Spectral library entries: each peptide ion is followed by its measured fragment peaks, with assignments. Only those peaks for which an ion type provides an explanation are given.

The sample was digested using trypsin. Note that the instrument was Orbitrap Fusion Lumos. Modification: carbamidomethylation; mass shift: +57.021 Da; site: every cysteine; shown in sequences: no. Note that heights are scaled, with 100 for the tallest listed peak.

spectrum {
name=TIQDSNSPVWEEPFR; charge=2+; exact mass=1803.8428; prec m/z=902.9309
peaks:
1590.742 <31%> "y13"
1462.661 <47%> "y12"
1260.599 <46%> "y10"
1146.555 <54%> "y9"
1059.530 <100%> "y8"
863.400 <55%> "y6"
677.322 <30%> "y5"
419.240 <59%> "y3"
187.144 <32%> "a2"
175.120 <20%> "y1"
}
Confidence: confident, 99%

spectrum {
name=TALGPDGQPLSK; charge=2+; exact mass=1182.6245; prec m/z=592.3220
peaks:
898.456 <100%> "y9"
841.443 <59%> "y8"
744.391 <22%> "y7"
629.365 <28%> "y6"
449.737 <17%> "y9 2+"
444.283 <61%> "y4"
421.225 <52%> "y8 2+"
270.109 <43%> "internal-GPD"
268.167 <25%> "b3-H2O"
234.145 <24%> "y2"
173.092 <24%> "b2"
155.081 <15%> "b2-H2O"
147.113 <22%> "y1"
145.097 <21%> "a2"
129.102 <19%> "y1-H2O"
}
Confidence: confident, 99%

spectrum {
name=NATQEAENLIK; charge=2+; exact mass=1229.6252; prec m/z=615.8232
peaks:
1045.554 <85%> "y9"
944.505 <54%> "y8"
927.482 <40%> "y8-NH3"
926.492 <15%> "y8-H2O"
816.448 <100%> "y7"
798.433 <15%> "y7-H2O"
687.406 <64%> "y6"
487.325 <20%> "y4"
463.754 <19%> "y8-H2O 2+"
287.136 <16%> "b3"
270.109 <12%> "b3-NH3"
269.125 <19%> "b3-H2O"
260.197 <22%> "y2"
230.114 <25%> "internal-TQ"
186.087 <61%> "b2"
158.092 <79%> "a2"
147.113 <32%> "y1"
130.086 <15%> "y1-NH3"
129.102 <17%> "y1-H2O"
}
Confidence: confident, 99%